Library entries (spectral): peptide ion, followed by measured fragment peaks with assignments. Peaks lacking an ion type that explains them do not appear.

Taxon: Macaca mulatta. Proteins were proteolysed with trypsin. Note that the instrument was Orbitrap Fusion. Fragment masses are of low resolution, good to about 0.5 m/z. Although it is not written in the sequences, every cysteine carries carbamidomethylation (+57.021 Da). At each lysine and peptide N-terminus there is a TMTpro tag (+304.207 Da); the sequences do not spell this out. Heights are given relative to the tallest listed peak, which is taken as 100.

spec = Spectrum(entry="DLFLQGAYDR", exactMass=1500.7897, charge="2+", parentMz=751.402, mz_values=[420.19, 533.30, 581.20, 680.41, 742.35, 793.43, 822.40, 921.50, 969.44, 1049.48, 1082.55, 1083.49, 1327.63, 1328.65], intensity_values=[53, 24, 27, 29, 45, 33, 21, 47, 29, 36, 95, 39, 100, 28], label=["b1", "b2", "y5", "b3", "prec-H2O^2+", "b4", "y7", "b5", "y8", "b7", "y9", "y9 isotope", "b9", "b9 isotope"])
P(correct): 0.99